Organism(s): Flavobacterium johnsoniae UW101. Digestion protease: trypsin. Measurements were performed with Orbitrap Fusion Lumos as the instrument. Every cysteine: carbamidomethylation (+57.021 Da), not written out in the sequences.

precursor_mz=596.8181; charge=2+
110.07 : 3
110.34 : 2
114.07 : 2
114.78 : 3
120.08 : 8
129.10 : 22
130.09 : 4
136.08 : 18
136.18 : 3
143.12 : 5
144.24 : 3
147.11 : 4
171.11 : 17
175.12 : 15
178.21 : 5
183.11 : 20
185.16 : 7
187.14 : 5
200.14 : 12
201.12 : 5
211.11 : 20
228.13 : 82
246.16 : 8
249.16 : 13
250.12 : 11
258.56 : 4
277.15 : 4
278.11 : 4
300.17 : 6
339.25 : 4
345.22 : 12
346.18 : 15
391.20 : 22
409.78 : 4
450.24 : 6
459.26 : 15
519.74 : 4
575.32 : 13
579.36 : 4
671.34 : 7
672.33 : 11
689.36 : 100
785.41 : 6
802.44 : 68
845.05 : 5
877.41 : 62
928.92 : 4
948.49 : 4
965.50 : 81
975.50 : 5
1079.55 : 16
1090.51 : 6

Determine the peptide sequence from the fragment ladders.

The precursor sits at m/z 596.8181 with charge 2+, so the neutral mass is 1191.622 Da.

y ions: C-terminus first, starting mass water plus a proton (19.018):
y1 175.12: +156.10 = R
y2 246.16: +71.04 = A
y3 345.22: +99.06 = V
y5 575.32: +230.10 = a gap that could be E + T, or M + V
y6 689.36: +114.04 = N
y7 802.44: +113.08 = L/I
y8 965.50: +163.06 = Y
y9 1079.55: +114.05 = N
Gap between the last y ion and the whole peptide (MH+): 113.08 = L/I

b series, reading in from the N-terminus, initial value a proton (1.007):
b2 228.13: +227.12 = a gap that could be A + R, or L/I + N, or Q + V
b3 391.20: +163.07 = Y

What the steps support is LNYLN[230.10]VAR; they leave the rest open. L = Leu or Ile.

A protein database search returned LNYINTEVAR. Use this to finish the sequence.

TE weighs 230.090, for the gap of 230.10.
Peptide mass: 1191.625 Da (calculated).

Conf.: 0.99
Peaks accounted for:
mz,ion
175.12,y1
246.16,y2
345.22,y3
575.32,y5
689.36,y6
802.44,y7
965.50,y8
1079.55,y9
228.13,b2
391.20,b3
671.34,y6-H2O
672.33,y6-NH3
785.41,y7-NH3
211.11,b2-NH3
200.14,a2
143.12,int VA-CO
171.11,int VA
249.16,int YI-CO
250.12,int NY-CO
277.15,int YI
278.11,int NY
136.08,Imm-Y